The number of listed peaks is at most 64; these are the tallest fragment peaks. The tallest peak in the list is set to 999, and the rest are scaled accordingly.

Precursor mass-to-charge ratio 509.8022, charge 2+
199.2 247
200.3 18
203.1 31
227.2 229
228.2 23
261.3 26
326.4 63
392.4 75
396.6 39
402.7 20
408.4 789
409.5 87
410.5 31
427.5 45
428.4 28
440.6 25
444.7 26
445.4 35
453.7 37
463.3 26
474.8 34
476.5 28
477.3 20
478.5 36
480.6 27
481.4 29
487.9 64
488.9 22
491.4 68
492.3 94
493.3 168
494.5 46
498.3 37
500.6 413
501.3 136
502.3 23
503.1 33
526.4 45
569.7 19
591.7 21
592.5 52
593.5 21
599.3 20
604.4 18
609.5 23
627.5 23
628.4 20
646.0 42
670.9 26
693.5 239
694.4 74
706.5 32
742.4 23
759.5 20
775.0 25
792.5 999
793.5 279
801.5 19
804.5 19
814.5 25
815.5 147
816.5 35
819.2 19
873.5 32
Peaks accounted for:
261.3  y2
392.4  y3
493.3  y4
592.5  y5
693.5  y6
792.5  y7
227.2  b2
326.4  b3
427.5  b4
526.4  b5
627.5  b6
609.5  b6-H2O
199.2  a2
500.6  precursor-H2O(2+)
593.5  y5 isotope
694.4  y6 isotope
793.5  y7 isotope
Rank 1: IIVTVTMNK
Match probability: 99%
PTMs: none | Elemental formula: C45H83N11O13S | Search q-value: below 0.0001 | Neutral mass: 1017.590 Da | Order not fixed by the main ion series: N8-K9

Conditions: Species in the dataset: Bathymodiolus thermophilus and Bathymodiolus azoricus. Conditions of this sample: material: gill tissue. Enzymatic digestion was performed using trypsin. Fragments were measured at unit resolution, so match them within 0.5 m/z.